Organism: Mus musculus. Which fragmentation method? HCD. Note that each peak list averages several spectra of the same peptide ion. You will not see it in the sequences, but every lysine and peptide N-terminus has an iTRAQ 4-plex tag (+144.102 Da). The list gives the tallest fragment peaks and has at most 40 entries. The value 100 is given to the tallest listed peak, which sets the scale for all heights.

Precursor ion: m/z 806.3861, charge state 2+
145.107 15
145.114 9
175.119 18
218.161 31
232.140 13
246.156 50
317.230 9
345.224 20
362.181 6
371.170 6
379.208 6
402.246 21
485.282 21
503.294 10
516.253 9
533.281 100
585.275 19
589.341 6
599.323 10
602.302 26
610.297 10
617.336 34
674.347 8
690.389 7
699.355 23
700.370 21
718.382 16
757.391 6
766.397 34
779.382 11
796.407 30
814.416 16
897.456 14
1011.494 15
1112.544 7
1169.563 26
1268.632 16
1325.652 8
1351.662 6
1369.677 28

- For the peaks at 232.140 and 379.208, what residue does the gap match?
  The gap comes to 147.068. The residue that fits is phenylalanine (F), residue mass 147.068.

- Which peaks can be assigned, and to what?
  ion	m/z
whole tag	145.107
y1	175.119
a1	218.161
y2	232.140
b1	246.156
a2	317.230
b2	345.224
y3-NH3	362.181
y3	379.208
b3	402.246
b4-H2O	485.282
b4	503.294
y5-NH3	516.253
y5	533.281
a5	589.341
b5-H2O	599.323
y6-H3PO4	602.302
b5	617.336
a6	690.389
y7-H3PO4	699.355
b6-H2O	700.370
b6	718.382
p-H3PO4 2+	757.391
y8-H3PO4	796.407
y9-H3PO4	897.456
y10-H3PO4	1011.494
y11-H3PO4	1112.544
y12-H3PO4	1169.563
y13-H3PO4	1268.632

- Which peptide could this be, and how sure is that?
  TVGTNTPPS[+79.9663]PGFGR [very high]

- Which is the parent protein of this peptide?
  Tensin-1 (Tns1, E9Q0S6), residues 1338 to 1351.

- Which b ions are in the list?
  b1, b2, b3, b4, b5 and b6.

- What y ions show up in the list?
  y1, y2, y3 and y5.

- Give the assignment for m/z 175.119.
  That's y1 at m/z 175.119, in other words the last residue (R), charge 1+.